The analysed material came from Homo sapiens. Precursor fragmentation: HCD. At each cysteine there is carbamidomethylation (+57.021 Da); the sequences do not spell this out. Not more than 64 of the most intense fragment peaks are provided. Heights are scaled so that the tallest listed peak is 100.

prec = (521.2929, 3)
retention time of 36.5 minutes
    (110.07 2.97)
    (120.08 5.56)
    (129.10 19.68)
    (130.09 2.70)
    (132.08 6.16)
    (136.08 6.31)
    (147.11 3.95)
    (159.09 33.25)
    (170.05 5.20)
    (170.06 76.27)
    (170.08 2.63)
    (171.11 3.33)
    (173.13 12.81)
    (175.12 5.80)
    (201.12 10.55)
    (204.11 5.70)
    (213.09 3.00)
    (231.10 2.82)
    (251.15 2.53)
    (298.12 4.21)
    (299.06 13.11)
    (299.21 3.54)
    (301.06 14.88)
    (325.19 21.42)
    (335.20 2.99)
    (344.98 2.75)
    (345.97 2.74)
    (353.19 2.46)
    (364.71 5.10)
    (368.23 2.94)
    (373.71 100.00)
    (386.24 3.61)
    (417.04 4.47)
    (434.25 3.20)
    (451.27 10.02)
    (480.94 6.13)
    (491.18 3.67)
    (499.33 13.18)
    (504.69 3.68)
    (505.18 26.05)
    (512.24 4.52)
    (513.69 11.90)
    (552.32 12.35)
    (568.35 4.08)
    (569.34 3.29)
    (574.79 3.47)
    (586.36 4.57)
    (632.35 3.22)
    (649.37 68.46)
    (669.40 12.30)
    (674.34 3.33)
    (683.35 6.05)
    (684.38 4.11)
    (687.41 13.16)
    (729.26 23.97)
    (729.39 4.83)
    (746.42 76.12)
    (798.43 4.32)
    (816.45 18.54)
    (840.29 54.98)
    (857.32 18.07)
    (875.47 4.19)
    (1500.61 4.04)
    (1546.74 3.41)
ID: KAVSISTEPPTYLR (99%)
PTMs: none
Formula: C70H116N18O22
Error: +3.7 ppm
Matched intensity: 53%
Cleavages seen: 10 of 13
Protein match: SWI/SNF-related matrix-associated actin-dependent regulator of chromatin subfamily B member 1 (SMARCB1, Q12824)
Precursor neutral mass: 1560.857 Da
Order not fixed by the main ion series: K1-V3, Y12-L13
Fragment ions:
175.12,y1
451.27,y3
552.32,y4
649.37,y5
325.19,y5(2+)
746.42,y6
373.71,y6(2+)
875.47,y7
299.21,b3
386.24,b4
499.33,b5
586.36,b6
687.41,b7
816.45,b8
434.25,y3-17
632.35,y5-17
729.39,y6-17
364.71,y6-18(2+)
368.23,b4-18
568.35,b6-18
569.34,b6-17
669.40,b7-18
335.20,b7-18(2+)
798.43,b8-18
171.11,internal AV
173.13,internal SI-28
201.12,internal SI
213.09,internal TE-18
231.10,internal TE
136.08,imm Y